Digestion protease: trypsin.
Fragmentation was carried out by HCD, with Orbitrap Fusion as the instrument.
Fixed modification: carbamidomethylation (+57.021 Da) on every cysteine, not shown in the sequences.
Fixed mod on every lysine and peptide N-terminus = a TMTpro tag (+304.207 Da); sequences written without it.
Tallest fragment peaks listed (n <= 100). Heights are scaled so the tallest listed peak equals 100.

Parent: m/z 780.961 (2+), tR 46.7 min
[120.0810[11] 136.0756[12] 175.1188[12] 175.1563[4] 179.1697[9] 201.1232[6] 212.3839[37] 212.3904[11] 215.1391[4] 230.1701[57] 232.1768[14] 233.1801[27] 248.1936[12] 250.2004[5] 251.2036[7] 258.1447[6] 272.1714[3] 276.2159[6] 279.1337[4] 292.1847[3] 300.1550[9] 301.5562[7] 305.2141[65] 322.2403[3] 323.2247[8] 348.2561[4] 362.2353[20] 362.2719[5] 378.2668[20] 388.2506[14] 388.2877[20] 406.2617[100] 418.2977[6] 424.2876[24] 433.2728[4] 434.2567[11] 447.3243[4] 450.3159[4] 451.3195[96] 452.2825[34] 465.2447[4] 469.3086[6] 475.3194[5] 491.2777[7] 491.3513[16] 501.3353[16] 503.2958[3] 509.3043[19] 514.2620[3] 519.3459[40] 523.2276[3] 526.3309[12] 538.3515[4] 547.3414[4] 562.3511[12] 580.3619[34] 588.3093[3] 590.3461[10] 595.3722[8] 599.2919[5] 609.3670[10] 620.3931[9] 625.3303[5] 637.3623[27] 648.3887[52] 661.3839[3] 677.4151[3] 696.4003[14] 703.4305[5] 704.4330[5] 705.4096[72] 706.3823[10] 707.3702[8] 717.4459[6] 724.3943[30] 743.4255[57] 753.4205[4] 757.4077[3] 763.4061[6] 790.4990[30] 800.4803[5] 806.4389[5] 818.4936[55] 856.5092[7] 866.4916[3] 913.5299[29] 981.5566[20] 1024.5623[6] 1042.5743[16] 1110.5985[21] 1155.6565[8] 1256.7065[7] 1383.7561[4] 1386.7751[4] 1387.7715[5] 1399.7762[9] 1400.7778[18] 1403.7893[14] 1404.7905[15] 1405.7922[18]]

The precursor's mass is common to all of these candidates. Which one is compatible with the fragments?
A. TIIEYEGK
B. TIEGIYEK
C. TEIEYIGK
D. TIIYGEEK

Candidate B: TIEGIYEK.

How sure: confident, 99%
Peak assignments: 136.0756 (imm. Y), 300.1550 (IEG internal), 305.2141 (tag ion), 378.2668 (a1+), 406.2617 (b1+), 451.3195 (y1+), 491.3513 (a2+), 501.3353 (b2-H2O+), 519.3459 (b2+), 562.3511 (y2-H2O+), 580.3619 (y2+), 620.3931 (a3+), 648.3887 (b3+), 677.4151 (a4+), 705.4096 (b4+), 743.4255 (y3+), 790.4990 (a5+), 800.4803 (b5-H2O+), 818.4936 (b5+), 856.5092 (y4+), 913.5299 (y5+), 981.5566 (b6+), 1024.5623 (y6-H2O+), 1042.5743 (y6+), 1110.5985 (b7+), 1155.6565 (y7+)